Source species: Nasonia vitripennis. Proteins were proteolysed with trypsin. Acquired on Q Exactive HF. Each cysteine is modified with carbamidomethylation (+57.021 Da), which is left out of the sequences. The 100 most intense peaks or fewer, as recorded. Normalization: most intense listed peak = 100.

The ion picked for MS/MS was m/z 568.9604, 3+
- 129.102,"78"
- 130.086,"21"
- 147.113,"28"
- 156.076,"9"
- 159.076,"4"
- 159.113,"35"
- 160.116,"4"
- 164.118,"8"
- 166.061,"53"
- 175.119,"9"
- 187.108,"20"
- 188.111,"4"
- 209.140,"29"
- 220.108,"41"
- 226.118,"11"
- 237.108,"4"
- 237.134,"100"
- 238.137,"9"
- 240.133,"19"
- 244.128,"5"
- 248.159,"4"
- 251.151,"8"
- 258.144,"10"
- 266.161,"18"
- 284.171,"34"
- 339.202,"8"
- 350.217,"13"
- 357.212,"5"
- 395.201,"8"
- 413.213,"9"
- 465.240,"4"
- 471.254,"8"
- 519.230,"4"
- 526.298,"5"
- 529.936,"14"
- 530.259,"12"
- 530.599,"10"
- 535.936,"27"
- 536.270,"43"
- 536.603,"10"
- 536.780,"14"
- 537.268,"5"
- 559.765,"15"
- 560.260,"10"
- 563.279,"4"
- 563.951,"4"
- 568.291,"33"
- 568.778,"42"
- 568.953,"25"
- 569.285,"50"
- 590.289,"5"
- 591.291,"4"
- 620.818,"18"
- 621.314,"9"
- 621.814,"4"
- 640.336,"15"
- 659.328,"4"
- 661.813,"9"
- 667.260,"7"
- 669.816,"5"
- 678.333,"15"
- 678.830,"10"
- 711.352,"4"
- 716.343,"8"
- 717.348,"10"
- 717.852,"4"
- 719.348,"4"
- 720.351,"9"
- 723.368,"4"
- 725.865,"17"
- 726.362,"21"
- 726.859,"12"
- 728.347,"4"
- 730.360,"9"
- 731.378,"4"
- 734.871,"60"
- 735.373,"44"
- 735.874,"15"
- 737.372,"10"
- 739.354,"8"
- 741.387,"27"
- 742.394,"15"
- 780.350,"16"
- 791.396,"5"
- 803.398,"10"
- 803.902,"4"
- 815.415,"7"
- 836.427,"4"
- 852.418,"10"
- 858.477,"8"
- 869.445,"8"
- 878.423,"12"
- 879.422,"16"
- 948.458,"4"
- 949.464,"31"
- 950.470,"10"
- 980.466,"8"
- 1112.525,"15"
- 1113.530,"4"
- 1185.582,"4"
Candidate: VHLDKNEQTNIEHK [confident, 99%]
Mods: none; Chemical formula: C72H117N23O25; Theoretical neutral mass: 1703.8591 Da; Backbone bonds with an ion: 12 of 13; From protein: 40S ribosomal protein S7 (100114772, A0A7M7QMA7); Position in protein: 156-169; Protein's organism: Nasonia vitripennis; Observed mass: 1703.859 Da; Order taken from the database: N6-E7
Annotation:
147.113 → y1
284.171 → y2
413.213 → y3
526.298 → y4
640.336 → y5
741.387 → y6
869.445 → y7
1112.525 → y9
620.818 → y10++
678.333 → y11++
734.871 → y12++
803.398 → y13++
535.936 → y13+++
237.134 → b2
350.217 → b3
465.240 → b4
836.427 → b7
590.289 → b10++
711.352 → b12++
129.102 → y1-H2O
130.086 → y1-NH3
266.161 → y2-H2O
395.201 → y3-H2O
723.368 → y6-H2O
852.418 → y7-NH3
980.466 → y8-H2O
669.816 → y11-NH3++
725.865 → y12-H2O++
726.362 → y12-NH3++
209.140 → a2
563.279 → precursor-NH3+++
244.128 → internal DK
251.151 → internal HL
357.212 → internal LDK
471.254 → internal LDKN
238.137 → b2 13C
536.270 → y13+++ 13C
536.603 → y13+++ 13C2
621.314 → y10++ 13C
621.814 → y10++ 13C2
678.830 → y11++ 13C
726.859 → y12-NH3++ 13C
735.373 → y12++ 13C
735.874 → y12++ 13C2
742.394 → y6 13C
803.902 → y13++ 13C
1113.530 → y9 13C